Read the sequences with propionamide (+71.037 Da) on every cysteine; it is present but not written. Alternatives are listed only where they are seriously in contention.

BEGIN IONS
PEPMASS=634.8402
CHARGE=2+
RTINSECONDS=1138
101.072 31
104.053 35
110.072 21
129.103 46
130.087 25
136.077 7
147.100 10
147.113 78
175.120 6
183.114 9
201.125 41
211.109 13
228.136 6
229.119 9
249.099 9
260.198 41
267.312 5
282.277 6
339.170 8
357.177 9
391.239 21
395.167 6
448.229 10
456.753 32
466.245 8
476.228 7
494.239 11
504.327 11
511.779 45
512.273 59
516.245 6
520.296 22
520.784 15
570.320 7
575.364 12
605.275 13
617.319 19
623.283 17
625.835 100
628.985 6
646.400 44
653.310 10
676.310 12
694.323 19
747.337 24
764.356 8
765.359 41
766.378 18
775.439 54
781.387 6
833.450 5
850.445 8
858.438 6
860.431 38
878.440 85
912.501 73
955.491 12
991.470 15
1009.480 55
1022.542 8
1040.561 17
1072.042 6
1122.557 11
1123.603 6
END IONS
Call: EVQHEAALMIK, 0.99
PTMs: none; Calculated monoisotopic mass: 1267.6595 Da; Backbone bonds with an ion: 10 of 10; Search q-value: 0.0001; Source protein: Ribonuclease Y (rny, A0A1M6B8V6)
Matched peaks: imm(Q) 101.072; imm(M) 104.053; imm(H) 110.072; y1-H2O 129.103; y1-NH3 130.087; y1 147.113; a2 201.125; b2-H2O 211.109; internal-VQ 228.136; b2 229.119; y2 260.198; b3-H2O 339.170; b3 357.177; y3 391.239; internal-QHE 395.167; y8^2 456.753; a4 466.245; b4-H2O 476.228; b4 494.239; y4 504.327; y9-H2O^2 511.779; y9-NH3^2 512.273; y9^2 520.784; y10^2 570.320; y5 575.364; b5-H2O 605.275; b5 623.283; parent-H2O^2 625.835; y6 646.400; b6-H2O 676.310; b6 694.323; b7-H2O 747.337; b7 765.359; y7 775.439; a8 850.445; b8-H2O 860.431; b8 878.440; y8 912.501; b9-H2O 991.470; b9 1009.480; y9-H2O 1022.542; y9 1040.561; b10 1122.557

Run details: The sample originates from Desulfofundulus sp. TPOSR. Sample details: strain: TPOSR (DSM 110707); genome: GCF_011393055.1; material: cells; treatment: lactate (20 mM) as electron donor; time: mid-exponential phase. Cleaved with trypsin. The spectra come from Orbitrap Exploris 480, and fragmentation was by HCD.